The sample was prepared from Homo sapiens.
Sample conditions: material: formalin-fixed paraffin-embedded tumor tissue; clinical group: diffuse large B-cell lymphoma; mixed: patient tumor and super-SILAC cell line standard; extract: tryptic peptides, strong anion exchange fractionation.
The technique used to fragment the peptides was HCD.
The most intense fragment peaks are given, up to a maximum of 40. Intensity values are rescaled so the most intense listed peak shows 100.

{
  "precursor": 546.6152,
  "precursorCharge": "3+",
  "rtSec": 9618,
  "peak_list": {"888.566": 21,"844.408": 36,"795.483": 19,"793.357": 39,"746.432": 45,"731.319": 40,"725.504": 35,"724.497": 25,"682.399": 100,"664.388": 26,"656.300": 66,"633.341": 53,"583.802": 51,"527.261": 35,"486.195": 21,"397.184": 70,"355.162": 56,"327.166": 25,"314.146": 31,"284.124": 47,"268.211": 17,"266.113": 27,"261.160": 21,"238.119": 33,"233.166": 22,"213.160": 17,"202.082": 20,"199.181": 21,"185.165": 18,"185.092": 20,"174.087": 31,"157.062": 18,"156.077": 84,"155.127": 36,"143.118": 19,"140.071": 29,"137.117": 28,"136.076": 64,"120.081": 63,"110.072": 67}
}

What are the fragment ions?
m/z 156.077: y(1)+
m/z 314.146: y(3)+
m/z 486.195: y(5)+
m/z 656.300: y(7)+
m/z 793.357: y(8)+
m/z 397.184: y(8)++
m/z 527.261: y(10)++
m/z 583.802: y(11)++
m/z 633.341: y(12)++
m/z 284.124: b(3)-H2O+
m/z 355.162: b(4)-H2O+
m/z 185.165: internal VI-CO
m/z 213.160: internal VI
m/z 233.166: internal IF-CO
m/z 261.160: internal IF
m/z 110.072: imm H
m/z 120.081: imm F

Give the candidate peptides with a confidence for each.
ETAAVIFLHGLGDTGH
Conf.: 0.99
Close rivals: none

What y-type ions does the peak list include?
y1, y3, y5, y7, y8, y10, y11 and y12.

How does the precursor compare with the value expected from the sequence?
Referenced to the computed m/z of 546.6142, the error is +1.7 ppm.